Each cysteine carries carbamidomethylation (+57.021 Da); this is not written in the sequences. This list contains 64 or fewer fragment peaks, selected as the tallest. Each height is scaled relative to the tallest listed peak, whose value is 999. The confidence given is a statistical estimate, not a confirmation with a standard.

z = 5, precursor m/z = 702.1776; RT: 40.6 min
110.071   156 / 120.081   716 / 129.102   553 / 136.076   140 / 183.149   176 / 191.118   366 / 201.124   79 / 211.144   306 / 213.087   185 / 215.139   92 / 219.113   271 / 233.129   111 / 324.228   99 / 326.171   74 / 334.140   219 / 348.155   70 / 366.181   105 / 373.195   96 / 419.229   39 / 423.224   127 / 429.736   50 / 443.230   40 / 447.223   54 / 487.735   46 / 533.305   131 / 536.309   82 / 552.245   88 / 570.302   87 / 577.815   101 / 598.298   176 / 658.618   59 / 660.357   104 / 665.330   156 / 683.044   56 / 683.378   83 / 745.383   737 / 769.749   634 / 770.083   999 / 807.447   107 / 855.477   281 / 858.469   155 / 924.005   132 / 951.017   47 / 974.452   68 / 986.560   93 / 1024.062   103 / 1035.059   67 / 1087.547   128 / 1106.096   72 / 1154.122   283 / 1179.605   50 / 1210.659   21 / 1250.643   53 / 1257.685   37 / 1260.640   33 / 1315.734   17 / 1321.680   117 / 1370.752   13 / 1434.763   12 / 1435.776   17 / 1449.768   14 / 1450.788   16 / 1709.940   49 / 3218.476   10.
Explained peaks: 533.305: y(4) | 745.383: y(6) +PD | 373.195: y(6)++ | 858.469: y(7) +I | 429.736: y(7)++ | 986.560: y(8) +K | 1257.685: y(11) +EAA | 1370.752: y(12) +L | 1709.940: y(15) +PEL | 855.477: y(15)++ | 924.005: y(16)++ +H | 1024.062: y(18)++ +SL | 683.044: y(18)+++ | 1154.122: y(20)++ +PY | 769.749: y(20)+++ | 1210.659: y(21)++ +I | 807.447: y(21)+++ | 1315.734: y(23)++ +PL | 219.113: b(2) +AF | 366.181: b(3) +F | 552.245: b(5) +AD | 665.330: b(6) +L | 974.452: b(9) +PDP | 1087.547: b(10) +L | 191.118: a(2) | 183.149: internal-LP-CO | 201.124: internal-SL | 211.144: internal-LP | 213.087: internal-PD | 324.228: internal-PLI | 326.171: internal-DLP | 334.140: internal-FAD | 348.155: internal-PYS | 423.224: internal-LPDP | 447.223: internal-FADL | 536.309: internal-PDPLI | 598.298: internal-PYSLH | 110.071: imm H | 120.081: imm F | 136.076: imm Y | 683.378: y(18)+++ 13C | 770.083: y(20)+++ 13C
Putative IDs:
  AFFADLPDPLIPYSLHPELLEAAKIPDKTER (confidence 0.99)
Modifications: none | Elemental formula: C164H252N38O47 | Precursor error: +0.5 ppm | Matched intensity: 82% | Source protein: Rho GTPase-activating protein 5 (ARHGAP5, Q13017) | Protein's organism: Homo sapiens | Residues the ladder does not order: A1-F2, A4-D5, P7-D8, P12-Y13, S14-L15, P17-L19, E21-A23, P26-D27, K28-R31

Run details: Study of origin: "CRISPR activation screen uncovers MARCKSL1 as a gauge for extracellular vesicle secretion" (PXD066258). The sample was obtained from Homo sapiens. Proteolysis was carried out with trypsin. Fragmentation used: HCD.